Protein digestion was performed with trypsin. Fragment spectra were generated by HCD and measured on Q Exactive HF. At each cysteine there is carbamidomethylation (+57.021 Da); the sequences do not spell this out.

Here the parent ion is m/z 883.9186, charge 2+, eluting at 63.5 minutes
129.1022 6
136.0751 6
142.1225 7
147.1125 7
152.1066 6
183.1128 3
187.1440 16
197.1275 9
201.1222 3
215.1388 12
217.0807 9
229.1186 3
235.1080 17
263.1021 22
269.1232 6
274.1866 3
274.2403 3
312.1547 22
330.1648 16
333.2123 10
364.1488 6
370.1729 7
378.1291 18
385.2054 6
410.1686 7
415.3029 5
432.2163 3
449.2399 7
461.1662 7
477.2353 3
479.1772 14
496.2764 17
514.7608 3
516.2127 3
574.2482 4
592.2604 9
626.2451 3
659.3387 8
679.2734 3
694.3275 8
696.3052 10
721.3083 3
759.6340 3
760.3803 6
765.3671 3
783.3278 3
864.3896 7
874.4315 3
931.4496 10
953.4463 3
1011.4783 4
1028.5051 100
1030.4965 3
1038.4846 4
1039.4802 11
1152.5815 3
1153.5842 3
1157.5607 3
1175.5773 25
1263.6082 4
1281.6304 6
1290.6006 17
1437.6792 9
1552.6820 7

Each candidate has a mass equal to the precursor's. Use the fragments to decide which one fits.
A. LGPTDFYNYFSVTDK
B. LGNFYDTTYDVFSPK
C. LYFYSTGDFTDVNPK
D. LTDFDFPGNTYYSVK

Candidate D, LTDFDFPGNTYYSVK. Matched b and y ions by option: 1 for A, 2 for B, 1 for C and 17 for D.

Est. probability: 99%
Peak assignments:
* 147.1125 = y1
* 333.2123 = y3
* 496.2764 = y4
* 659.3387 = y5
* 760.3803 = y6
* 874.4315 = y7
* 931.4496 = y8
* 1028.5051 = y9
* 514.7608 = y9 2+
* 1175.5773 = y10
* 1290.6006 = y11
* 1437.6792 = y12
* 1552.6820 = y13
* 215.1388 = b2
* 330.1648 = b3
* 477.2353 = b4
* 592.2604 = b5
* 129.1022 = y1-H2O
* 1011.4783 = y9-NH3
* 1157.5607 = y10-H2O
* 197.1275 = b2-H2O
* 312.1547 = b3-H2O
* 574.2482 = b5-H2O
* 187.1440 = a2
* 449.2399 = a4
* 217.0807 = int TD
* 235.1080 = int DF-CO
* 263.1021 = int DF
* 269.1232 = int PGN
* 364.1488 = int TDF
* 370.1729 = int PGNT
* 378.1291 = int DFD
* 410.1686 = int FDF
* 479.1772 = int TDFD
* 136.0751 = immonium Y